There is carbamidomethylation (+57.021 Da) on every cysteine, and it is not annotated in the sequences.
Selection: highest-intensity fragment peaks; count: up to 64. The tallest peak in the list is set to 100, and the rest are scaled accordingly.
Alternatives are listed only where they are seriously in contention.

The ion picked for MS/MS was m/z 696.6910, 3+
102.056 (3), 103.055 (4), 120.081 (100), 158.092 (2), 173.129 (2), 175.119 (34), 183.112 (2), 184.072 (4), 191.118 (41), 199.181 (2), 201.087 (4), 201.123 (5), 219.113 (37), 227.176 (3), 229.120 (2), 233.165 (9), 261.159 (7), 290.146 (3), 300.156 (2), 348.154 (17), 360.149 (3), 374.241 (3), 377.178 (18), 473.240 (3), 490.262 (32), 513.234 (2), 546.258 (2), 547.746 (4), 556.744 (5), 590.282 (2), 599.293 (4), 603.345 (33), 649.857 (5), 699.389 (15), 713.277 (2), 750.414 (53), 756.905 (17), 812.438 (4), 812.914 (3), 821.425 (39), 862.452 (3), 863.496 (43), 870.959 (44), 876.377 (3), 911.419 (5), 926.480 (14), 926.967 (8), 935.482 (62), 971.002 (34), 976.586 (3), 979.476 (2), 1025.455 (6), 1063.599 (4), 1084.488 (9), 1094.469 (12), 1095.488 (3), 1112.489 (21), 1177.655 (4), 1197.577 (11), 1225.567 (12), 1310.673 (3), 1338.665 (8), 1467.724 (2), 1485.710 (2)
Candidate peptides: {"FAEVEDVVNSILFLLSDR with a sodium ion in place of a proton (+21.982 Da); the site is not settled": "90%"}
From protein: Carbonyl reductase [NADPH] 2 (Cbr2, P08074)
Protein positions: 209-226
Protein's organism: Mus musculus
Peak identities:
102.056 3 E immonium
103.055 4 ?
120.081 100 F immonium
158.092 2 y(1)-NH3
173.129 2 internal SI-CO
175.119 34 y(1)
183.112 2 internal SI-H2O
184.072 4 ?
191.118 41 a(2)
199.181 2 internal IL-CO
201.087 4 internal AE
201.123 5 internal SI
219.113 37 b(2)
227.176 3 internal IL
229.120 2 internal EV
233.165 9 internal LF-CO
261.159 7 internal LF
290.146 3 y(2)
300.156 2 internal AEV
348.154 17 b(3)
360.149 3 y(3)-NH3
374.241 3 internal ILF
377.178 18 y(3)
473.240 3 y(4)-NH3
490.262 32 y(4)
513.234 2 ?
546.258 2 ?
547.746 4 ?
556.744 5 ?
590.282 2 ?
599.293 4 ?
603.345 33 y(5)
649.857 5 ?
699.389 15 ?
713.277 2 b(6)
750.414 53 y(6)
756.905 17 y(13)++
812.438 4 ?
812.914 3 y(14)-NH3++
821.425 39 y(14)++
862.452 3 y(15)-NH3++
863.496 43 y(7)
870.959 44 y(15)++
876.377 3 ?
911.419 5 b(8)
926.480 14 y(16)-H2O++
926.967 8 y(16)-NH3++
935.482 62 y(16)++
971.002 34 y(17)++
976.586 3 y(8)
979.476 2 ?
1025.455 6 b(9)
1063.599 4 ?
1084.488 9 a(10)
1094.469 12 b(10)-H2O
1095.488 3 ?
1112.489 21 b(10)
1177.655 4 y(10)
1197.577 11 a(11)
1225.567 12 b(11)
1310.673 3 ?
1338.665 8 b(12)
1467.724 2 b(13)-H2O
1485.710 2 b(13)

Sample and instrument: Source species: Mus musculus. Sample conditions: genotype: wild type; material: lung; extract: integral membrane fraction (carbonate-extracted); time: adult. Proteolysis: trypsin.